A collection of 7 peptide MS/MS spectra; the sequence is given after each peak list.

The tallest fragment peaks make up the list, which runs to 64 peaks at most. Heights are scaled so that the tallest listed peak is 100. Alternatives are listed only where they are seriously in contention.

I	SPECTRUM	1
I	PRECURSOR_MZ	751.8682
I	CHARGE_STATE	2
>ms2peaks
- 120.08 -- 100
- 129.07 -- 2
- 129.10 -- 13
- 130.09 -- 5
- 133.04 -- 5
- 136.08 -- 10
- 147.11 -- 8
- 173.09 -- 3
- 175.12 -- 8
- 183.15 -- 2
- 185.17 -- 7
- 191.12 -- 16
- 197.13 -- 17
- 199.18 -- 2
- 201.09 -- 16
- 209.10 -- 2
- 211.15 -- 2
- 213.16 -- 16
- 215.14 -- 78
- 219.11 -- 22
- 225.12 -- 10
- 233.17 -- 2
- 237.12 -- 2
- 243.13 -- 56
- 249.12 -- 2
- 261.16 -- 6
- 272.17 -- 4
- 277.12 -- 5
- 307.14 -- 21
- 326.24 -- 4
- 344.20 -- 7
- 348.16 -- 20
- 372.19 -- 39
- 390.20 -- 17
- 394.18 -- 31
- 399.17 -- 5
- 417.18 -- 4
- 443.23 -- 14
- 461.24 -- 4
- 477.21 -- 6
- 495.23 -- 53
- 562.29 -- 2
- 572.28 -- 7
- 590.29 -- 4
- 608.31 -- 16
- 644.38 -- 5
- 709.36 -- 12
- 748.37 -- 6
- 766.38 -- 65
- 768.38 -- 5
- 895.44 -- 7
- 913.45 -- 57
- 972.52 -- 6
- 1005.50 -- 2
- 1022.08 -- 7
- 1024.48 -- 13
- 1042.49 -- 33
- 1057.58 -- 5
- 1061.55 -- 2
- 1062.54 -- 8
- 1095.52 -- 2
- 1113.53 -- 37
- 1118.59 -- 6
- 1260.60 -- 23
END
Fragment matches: 147.11: y1, 307.14: y2, 394.18: y3, 495.23: y4, 608.31: y5, 709.36: y6, 766.38: y7, 913.45: y8, 1042.49: y9, 1113.53: y10, 1260.60: y11, 243.13: b2, 390.20: b3, 461.24: b4, 590.29: b5, 129.10: y1-H2O, 130.09: y1-NH3, 748.37: y7-H2O, 1024.48: y9-H2O, 1095.52: y10-H2O, 225.12: b2-H2O, 372.19: b3-H2O, 443.23: b4-H2O, 572.28: b5-H2O, 215.14: a2, 562.29: a5, 173.09: int AE-CO, 191.12: int FA-CO, 201.09: int AE, 219.11: int FA, 233.17: int LF-CO, 249.12: int EF-CO, 261.16: int LF, 277.12: int EF, 348.16: int FAE, 120.08: imm. F, 133.04: imm. C(cam)
Putative peptide: ELFAEFGTITSC(cam)K
Confidence: 0.99
Next best: none close
Modified residues: carbamidomethylation on C12
Chemical formula: C67H103N15O22S

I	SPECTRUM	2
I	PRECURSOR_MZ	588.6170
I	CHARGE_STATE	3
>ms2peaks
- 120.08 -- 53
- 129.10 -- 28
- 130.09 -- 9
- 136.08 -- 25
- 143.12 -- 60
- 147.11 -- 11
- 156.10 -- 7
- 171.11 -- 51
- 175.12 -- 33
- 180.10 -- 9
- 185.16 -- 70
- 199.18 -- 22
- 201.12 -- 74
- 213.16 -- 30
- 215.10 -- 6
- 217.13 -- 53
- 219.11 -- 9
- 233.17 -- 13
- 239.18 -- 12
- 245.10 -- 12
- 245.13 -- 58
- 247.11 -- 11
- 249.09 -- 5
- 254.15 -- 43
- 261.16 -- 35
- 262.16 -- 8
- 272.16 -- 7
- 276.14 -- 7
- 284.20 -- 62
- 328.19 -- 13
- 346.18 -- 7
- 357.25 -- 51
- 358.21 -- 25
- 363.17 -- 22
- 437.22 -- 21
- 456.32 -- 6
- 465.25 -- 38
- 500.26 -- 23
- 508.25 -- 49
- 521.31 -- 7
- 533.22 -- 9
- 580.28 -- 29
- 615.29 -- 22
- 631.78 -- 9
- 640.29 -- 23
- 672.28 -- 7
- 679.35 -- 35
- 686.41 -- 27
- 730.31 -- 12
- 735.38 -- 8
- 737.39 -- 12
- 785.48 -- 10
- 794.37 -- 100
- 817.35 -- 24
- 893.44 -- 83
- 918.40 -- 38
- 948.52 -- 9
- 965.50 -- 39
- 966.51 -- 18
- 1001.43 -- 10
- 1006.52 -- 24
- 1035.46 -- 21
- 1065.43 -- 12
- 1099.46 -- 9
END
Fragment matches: 175.12: y1, 262.16: y2, 500.26: y4, 615.29: y5, 730.31: y6, 817.35: y7, 918.40: y8, 1065.43: y9, 533.22: y9^2, 245.13: y2-NH3, 201.12: a2, 120.08: imm. F
Putative peptide: DIPFIIM(ox)TSDDTHSR
Confidence: 0.99
Next best: none close
Modified residues: oxidation on M7
Chemical formula: C75H118N20O27S

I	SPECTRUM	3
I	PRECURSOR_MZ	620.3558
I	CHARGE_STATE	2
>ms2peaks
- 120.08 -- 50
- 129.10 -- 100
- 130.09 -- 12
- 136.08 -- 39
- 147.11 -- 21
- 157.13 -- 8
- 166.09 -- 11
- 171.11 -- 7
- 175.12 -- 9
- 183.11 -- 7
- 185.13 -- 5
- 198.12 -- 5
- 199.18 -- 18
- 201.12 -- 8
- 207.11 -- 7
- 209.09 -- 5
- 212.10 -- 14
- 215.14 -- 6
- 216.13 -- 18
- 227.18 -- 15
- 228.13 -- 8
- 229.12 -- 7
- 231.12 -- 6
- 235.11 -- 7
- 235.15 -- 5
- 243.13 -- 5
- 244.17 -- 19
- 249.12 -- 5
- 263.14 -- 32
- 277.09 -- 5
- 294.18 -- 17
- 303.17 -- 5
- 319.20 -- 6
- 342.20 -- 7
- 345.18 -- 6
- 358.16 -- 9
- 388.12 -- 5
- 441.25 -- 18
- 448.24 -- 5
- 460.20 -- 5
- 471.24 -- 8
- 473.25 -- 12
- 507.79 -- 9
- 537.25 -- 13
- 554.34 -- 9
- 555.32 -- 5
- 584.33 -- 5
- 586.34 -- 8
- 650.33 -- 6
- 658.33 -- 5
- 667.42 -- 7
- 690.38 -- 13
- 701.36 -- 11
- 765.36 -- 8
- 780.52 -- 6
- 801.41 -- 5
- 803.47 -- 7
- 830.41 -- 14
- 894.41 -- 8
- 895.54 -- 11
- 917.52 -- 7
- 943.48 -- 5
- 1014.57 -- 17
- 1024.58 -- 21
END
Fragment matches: 147.11: y1, 294.18: y2, 441.25: y3, 554.34: y4, 667.42: y5, 780.52: y6, 895.54: y7, 1024.58: y8, 216.13: b2, 345.18: b3, 460.20: b4, 129.10: y1-H2O, 130.09: y1-NH3, 198.12: b2-H2O, 342.20: int DIL, 358.16: int EDI, 120.08: imm. F
Putative peptide: SKEDILLFFK
Confidence: 0.99
Next best: none close
Modified residues: none
Chemical formula: C60H94N12O16

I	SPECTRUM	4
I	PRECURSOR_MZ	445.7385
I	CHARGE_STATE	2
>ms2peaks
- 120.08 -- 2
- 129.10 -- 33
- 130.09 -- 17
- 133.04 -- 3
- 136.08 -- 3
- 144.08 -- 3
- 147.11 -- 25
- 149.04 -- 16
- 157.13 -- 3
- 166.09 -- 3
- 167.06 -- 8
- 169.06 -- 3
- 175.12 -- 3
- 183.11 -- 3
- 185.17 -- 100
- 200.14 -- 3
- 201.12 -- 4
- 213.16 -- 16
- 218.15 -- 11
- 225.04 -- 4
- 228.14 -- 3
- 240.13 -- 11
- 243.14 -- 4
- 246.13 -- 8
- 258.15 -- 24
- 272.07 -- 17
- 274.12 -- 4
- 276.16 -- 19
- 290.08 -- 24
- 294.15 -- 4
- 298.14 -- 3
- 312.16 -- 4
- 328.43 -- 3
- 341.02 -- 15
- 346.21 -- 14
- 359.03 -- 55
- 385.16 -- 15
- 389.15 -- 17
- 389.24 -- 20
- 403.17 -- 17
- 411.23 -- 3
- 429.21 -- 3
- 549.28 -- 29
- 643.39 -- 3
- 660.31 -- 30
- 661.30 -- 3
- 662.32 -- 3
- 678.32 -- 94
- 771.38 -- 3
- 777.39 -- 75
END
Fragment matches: 147.11: y1, 276.16: y2, 389.24: y3, 549.28: y4, 678.32: y5, 777.39: y6, 213.16: b2, 129.10: y1-H2O, 130.09: y1-NH3, 258.15: y2-H2O, 660.31: y5-H2O, 185.17: a2, 243.14: int LE, 246.13: int C(cam)L-CO, 272.07: int EC(cam)-H2O, 274.12: int C(cam)L, 290.08: int EC(cam), 385.16: int EC(cam)L-H2O, 389.15: int VEC(cam), 403.17: int EC(cam)L, 133.04: imm. C(cam)
Putative peptide: IVEC(cam)LEK
Confidence: 0.99
Next best: none close
Modified residues: carbamidomethylation on C4
Chemical formula: C38H67N9O13S

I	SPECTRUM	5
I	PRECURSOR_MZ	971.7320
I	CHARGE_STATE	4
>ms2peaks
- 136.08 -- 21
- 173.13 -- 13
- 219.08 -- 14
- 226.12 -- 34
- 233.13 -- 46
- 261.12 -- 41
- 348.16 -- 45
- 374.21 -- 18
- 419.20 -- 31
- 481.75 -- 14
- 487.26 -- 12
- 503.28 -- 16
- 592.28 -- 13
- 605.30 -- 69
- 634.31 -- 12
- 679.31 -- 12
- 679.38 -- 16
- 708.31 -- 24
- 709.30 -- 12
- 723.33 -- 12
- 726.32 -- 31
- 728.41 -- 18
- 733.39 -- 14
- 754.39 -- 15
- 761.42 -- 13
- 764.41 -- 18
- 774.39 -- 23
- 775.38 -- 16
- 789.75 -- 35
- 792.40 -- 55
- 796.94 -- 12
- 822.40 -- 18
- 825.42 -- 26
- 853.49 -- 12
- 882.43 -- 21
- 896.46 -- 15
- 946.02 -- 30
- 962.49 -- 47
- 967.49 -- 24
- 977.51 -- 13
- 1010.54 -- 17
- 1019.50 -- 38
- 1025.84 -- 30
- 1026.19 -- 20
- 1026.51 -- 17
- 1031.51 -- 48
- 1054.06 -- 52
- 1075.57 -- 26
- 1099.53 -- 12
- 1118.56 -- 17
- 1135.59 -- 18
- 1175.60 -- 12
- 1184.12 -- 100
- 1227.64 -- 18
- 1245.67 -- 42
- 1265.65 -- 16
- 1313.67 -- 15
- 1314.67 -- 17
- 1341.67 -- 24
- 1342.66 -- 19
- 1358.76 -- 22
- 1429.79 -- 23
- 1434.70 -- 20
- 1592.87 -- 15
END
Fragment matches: 503.28: y5, 754.39: y7, 825.42: y8, 962.49: y9, 481.75: y9^2, 1075.57: y10, 1245.67: y12, 1358.76: y13, 1429.79: y14, 1592.87: y15, 796.94: y15^2, 853.49: y16^2, 946.02: y19^2, 1010.54: y20^2, 1054.06: y21^2, 1135.59: y22^2, 1184.12: y23^2, 789.75: y23^3, 1227.64: y24^2, 1341.67: y28^2, 1031.51: y33^3, 348.16: b3, 419.20: b4, 679.31: b6, 792.40: b7, 1175.60: y23-NH3^2, 728.41: b7-CH4SO, 774.39: b7-H2O, 173.13: a2, 764.41: a7, 967.49: precursor-NH3^4, 219.08: int M(ox)A, 226.12: int PQ, 233.13: int PY-CO, 261.12: int PY, 374.21: int PYL, 136.08: imm. Y
Putative peptide: SLM(ox)APYLPQGGAGGGGSPYSEGGALYALGLIHANHGEGIK
Confidence: 0.90
Next best: none close
Modified residues: oxidation on M3
Chemical formula: C172H263N47O54S

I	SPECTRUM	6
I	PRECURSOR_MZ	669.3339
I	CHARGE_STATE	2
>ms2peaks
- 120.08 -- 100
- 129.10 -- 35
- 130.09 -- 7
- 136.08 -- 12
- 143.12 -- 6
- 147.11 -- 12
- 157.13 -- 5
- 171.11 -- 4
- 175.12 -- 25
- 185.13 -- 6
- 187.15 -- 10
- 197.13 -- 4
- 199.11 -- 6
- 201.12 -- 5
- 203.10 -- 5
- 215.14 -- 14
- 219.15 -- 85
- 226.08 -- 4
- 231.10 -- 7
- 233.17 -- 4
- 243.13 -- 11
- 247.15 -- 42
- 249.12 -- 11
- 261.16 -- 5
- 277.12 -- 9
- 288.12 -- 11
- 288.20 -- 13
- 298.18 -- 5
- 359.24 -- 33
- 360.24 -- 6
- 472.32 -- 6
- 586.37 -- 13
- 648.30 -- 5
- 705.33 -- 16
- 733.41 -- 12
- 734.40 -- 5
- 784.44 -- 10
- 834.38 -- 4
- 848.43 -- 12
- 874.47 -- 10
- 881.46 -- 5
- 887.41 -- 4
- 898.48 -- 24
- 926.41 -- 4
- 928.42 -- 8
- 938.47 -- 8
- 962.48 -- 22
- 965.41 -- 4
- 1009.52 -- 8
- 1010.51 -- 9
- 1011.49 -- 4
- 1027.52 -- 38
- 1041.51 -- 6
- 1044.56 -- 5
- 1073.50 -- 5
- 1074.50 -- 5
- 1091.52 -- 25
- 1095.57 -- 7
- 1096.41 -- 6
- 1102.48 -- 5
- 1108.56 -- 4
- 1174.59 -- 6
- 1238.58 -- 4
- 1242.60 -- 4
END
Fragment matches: 175.12: y1, 288.20: y2, 359.24: y3, 472.32: y4, 586.37: y5, 733.41: y6, 848.43: y7, 962.48: y8, 1091.52: y9, 247.15: b2, 898.48: y8-CH4SO, 1027.52: y9-CH4SO, 1073.50: y9-H2O, 1074.50: y9-NH3, 1174.59: y10-CH4SO, 219.15: a2, 157.13: int IA-CO, 185.13: int IA, 249.12: int FE-CO, 277.12: int FE, 120.08: imm. F
Putative peptide: VFENDM(ox)NIALR
Confidence: 0.99
Next best: none close
Modified residues: oxidation on M6
Chemical formula: C57H92N16O19S

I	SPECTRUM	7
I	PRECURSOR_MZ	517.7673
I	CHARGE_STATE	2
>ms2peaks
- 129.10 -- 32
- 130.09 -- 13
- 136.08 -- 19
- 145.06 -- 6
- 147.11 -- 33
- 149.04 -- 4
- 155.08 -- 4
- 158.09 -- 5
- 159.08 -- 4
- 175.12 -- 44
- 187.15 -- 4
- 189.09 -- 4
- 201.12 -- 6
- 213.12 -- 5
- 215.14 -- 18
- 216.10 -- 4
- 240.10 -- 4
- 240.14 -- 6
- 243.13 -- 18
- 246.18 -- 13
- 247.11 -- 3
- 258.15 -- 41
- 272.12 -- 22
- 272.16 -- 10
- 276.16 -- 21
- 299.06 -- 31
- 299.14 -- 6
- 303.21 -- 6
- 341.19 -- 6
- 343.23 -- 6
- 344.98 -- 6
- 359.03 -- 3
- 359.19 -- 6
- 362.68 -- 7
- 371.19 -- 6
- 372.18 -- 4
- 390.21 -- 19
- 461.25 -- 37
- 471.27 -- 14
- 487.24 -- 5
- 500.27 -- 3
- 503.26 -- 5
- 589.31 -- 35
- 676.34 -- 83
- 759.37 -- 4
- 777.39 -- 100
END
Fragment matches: 175.12: y1, 390.21: y3, 461.25: y4, 589.31: y5, 676.34: y6, 777.39: y7, 145.06: b2, 258.15: b3, 359.19: b4, 158.09: y1-NH3, 759.37: y7-H2O, 240.14: b3-H2O, 341.19: b4-H2O, 159.08: int AS, 187.15: int LT-CO, 189.09: int TS, 215.14: int LT, 216.10: int SQ, 272.16: int GLT
Putative peptide: SGLTSQASQR
Confidence: 0.99
Next best: none close
Modified residues: none
Chemical formula: C40H71N15O17

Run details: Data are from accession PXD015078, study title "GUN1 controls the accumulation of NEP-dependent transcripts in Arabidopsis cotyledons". Sample source (organism): Arabidopsis thaliana. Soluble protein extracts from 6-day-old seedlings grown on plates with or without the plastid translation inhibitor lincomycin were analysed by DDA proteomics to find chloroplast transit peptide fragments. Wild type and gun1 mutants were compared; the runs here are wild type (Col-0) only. The peptides result from digestion with trypsin. Acquired on Q Exactive.